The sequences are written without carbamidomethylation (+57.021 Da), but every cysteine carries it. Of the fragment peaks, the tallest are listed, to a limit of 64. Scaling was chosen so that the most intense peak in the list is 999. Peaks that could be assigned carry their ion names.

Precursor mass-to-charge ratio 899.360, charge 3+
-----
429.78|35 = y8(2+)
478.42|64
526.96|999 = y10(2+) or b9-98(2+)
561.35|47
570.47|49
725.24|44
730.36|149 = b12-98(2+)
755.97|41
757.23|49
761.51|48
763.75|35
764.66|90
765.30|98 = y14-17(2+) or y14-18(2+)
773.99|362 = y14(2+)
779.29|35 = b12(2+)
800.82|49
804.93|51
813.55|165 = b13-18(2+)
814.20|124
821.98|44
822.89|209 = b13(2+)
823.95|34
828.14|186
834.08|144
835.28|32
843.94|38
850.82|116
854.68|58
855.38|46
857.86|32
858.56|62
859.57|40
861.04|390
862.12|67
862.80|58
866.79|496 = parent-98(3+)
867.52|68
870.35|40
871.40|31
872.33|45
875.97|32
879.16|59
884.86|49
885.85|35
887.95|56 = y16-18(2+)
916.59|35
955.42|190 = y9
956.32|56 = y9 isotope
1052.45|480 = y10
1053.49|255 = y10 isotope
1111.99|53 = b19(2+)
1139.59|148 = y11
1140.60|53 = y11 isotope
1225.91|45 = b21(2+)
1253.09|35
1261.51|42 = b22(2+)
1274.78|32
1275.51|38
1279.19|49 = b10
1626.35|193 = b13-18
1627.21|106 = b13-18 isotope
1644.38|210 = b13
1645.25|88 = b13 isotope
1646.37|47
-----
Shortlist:
* NRS(ph)PSDS(ph)DMEDYSPPPSLSEVAR (possible, 45%)
* NRS(ph)PS(ph)DSDMEDYSPPPSLSEVAR (unlikely, 35%)
* NRSPS(ph)DS(ph)DMEDYSPPPSLSEVAR (unlikely, 10%)
Too few site-determining ions to place the modification firmly.
Protein: Nipped-B-like protein (Nipbl, Q6KCD5)
Neutral mass: 2695.058 Da

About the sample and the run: organism=Mus musculus. Sample details: run type: fraction series; material: testis; extract: phosphopeptides, SCX-IMAC enrichment; fraction: 5. Digestion protease: trypsin. Tandem mass spectra were obtained on LTQ Orbitrap by means of CID fragmentation. MS2 resolution: low (0.5 m/z tolerance).